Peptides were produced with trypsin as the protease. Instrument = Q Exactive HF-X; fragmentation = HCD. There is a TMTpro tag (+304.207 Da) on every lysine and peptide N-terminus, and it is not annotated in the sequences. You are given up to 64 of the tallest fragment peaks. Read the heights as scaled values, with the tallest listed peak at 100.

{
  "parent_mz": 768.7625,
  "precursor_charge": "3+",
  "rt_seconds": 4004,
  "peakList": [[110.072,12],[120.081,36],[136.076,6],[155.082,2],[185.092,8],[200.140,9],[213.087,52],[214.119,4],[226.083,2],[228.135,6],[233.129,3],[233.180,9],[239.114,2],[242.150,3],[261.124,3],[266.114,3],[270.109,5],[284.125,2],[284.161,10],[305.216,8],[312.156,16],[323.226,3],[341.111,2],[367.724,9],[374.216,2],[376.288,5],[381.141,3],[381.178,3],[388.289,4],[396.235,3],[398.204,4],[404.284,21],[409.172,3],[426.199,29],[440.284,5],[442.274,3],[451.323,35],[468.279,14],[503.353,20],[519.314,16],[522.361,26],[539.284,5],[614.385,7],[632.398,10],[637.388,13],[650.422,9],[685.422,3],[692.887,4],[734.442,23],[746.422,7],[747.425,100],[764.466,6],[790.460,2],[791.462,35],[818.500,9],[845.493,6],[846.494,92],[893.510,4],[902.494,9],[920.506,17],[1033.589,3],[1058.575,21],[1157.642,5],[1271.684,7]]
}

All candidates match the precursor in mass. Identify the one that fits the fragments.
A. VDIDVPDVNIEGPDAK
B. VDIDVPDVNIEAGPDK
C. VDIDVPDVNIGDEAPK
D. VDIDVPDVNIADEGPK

Candidate A: VDIDVPDVNIEGPDAK.

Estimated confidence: firm, 99%
Peaks accounted for: 155.082 (int(GP)) | 185.092 (int(PD-CO)) | 200.140 (int(NI-CO)) | 213.087 (int(PD)) | 214.119 (int(VN)) | 228.135 (int(NI)) | 266.114 (int(EGP-H2O)) | 270.109 (int(GPD)) | 284.125 (int(EGP)) | 305.216 (tag ion) | 312.156 (int(DVP)) | 367.724 (y4^2) | 376.288 (a1) | 396.235 (y5^2) | 404.284 (b1) | 426.199 (int(PDVN)) | 451.323 (y1) | 519.314 (b2) | 522.361 (y2) | 539.284 (int(PDVNI)) | 614.385 (b3-H2O) | 632.398 (b3) | 637.388 (y3) | 734.442 (y4) | 747.425 (b4) | 791.462 (y5) | 818.500 (a5) | 846.494 (b5) | 902.494 (y6-H2O) | 920.506 (y6) | 1033.589 (y7) | 1058.575 (b7) | 1157.642 (b8) | 1271.684 (b9)